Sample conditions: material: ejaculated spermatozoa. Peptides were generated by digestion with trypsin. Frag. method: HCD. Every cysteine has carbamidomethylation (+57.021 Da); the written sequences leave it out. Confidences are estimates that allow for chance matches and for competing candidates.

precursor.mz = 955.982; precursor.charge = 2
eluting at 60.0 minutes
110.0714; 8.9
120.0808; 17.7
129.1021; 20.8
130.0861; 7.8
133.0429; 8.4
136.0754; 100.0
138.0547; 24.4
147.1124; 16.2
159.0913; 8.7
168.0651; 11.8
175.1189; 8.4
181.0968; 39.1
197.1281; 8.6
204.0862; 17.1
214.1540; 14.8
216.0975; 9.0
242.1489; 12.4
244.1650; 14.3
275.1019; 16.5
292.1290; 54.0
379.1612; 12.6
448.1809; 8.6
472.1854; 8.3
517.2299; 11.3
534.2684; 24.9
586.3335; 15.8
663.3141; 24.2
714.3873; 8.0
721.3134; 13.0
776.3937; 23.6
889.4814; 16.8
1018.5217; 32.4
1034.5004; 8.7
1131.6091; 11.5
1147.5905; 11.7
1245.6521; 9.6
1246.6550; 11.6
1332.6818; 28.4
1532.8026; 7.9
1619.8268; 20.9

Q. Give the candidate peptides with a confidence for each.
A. YQSSLSNIELLECQVK
Assignment confidence: 0.99
Not ruled out: nothing close

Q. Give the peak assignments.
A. 129.1021 = y1-H2O, 130.0861 = y1-NH3, 133.0429 = imm(C(cam)), 136.0754 = imm(Y), 147.1124 = y1, 216.0975 = int. QS, 275.1019 = b2-NH3, 292.1290 = b2, 379.1612 = b3, 448.1809 = b4-H2O, 534.2684 = y4, 663.3141 = y5, 714.3873 = y12-H2O++, 776.3937 = y6, 889.4814 = y7, 1018.5217 = y8, 1131.6091 = y9, 1245.6521 = y10, 1246.6550 = y10 isotope, 1332.6818 = y11, 1532.8026 = y13, 1619.8268 = y14

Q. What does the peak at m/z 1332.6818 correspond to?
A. Peak at m/z 1332.6818, assigned y11: the last 11 residues (SNIELLECQVK), charge 1+.

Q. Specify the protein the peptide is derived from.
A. Polyamine-modulated factor 1-binding protein 1 (PMFBP1, Q8TBY8), residues 185 to 200.